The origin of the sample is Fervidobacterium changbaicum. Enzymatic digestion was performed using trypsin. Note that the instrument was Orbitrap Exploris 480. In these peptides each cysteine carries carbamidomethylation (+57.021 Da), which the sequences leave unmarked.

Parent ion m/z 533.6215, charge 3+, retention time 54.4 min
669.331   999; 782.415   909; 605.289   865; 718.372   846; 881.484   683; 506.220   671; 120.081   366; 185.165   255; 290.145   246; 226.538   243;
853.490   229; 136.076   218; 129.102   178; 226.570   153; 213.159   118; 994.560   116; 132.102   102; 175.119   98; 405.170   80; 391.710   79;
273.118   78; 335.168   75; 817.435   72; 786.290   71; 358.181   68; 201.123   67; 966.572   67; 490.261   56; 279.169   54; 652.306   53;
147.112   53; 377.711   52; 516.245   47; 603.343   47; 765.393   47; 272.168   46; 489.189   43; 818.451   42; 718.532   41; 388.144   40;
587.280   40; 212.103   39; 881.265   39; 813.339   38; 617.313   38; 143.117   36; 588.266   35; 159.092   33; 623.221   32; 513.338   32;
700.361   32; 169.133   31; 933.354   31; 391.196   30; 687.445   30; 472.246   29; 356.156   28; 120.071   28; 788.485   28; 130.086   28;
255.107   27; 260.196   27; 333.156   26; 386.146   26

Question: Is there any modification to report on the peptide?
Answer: None.

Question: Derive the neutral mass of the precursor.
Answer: By the relation M = (m/z − 1.00728) × 3, M is 1597.843 Da.

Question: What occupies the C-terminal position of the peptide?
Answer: The residue is aspartate (D).

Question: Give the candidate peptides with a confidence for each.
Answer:
- NSRPVDLVIVTDRD | firm

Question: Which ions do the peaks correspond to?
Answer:
- 185.165: int LV-CO
- 201.123: int VT
- 213.159: int LV
- 273.118: y2-NH3+
- 290.145: y2+
- 335.168: b6++
- 358.181: b3+
- 388.144: y3-NH3+
- 391.710: b7++
- 405.170: y3+
- 489.189: y4-NH3+
- 506.220: y4+
- 587.280: y5-H2O+
- 588.266: y5-NH3+
- 605.289: y5+
- 652.306: b6-NH3+
- 669.331: b6+
- 700.361: y6-H2O+
- 718.372: y6+
- 765.393: b7-NH3+
- 782.415: b7+
- 817.435: y7+
- 853.490: a8+
- 881.484: b8+
- 966.572: a9+
- 994.560: b9+

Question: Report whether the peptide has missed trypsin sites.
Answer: 1: after R13.

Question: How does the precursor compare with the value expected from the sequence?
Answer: The expected m/z is 533.6214, making the error +0.2 ppm.

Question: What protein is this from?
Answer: Nitroreductase (CBS1_09875, A0ABX5QUY7), residues 41 to 54.